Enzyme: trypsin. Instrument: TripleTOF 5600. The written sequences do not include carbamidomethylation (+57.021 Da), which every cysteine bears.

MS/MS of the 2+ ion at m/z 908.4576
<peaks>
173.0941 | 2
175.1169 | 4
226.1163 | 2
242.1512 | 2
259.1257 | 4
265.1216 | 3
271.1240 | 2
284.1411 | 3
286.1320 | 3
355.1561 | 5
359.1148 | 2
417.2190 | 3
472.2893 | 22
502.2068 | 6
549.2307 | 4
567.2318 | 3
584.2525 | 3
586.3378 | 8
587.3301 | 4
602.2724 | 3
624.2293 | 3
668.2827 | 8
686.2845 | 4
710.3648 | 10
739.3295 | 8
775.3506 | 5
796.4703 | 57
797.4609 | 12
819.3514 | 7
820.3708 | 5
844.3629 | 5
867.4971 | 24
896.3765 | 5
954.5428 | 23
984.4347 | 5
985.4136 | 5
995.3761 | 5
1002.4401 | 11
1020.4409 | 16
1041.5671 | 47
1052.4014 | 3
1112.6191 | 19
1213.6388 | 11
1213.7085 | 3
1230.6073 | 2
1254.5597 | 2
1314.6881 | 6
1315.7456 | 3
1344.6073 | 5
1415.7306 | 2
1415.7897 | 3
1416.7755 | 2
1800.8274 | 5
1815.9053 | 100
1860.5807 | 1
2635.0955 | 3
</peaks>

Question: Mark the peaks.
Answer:
- a2, 173.0941
- y1, 175.1169
- y4, 472.2893
- b5, 502.2068
- y5, 586.3378
- b8, 775.3506
- y7, 796.4703
- b9-H2O, 844.3629
- y8, 867.4971
- y9, 954.5428
- b11-H2O, 1002.4401
- b11, 1020.4409
- y10, 1041.5671
- y11, 1112.6191
- y12, 1213.6388
- b13, 1230.6073
- y13, 1314.6881
- b14, 1344.6073
- y14, 1415.7306
- precursor, 1815.9053

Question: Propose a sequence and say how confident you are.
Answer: EAAETTTASSAPINPSIR
Match confidence: 99%

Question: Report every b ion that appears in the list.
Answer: b5, b8, b11, b13 and b14.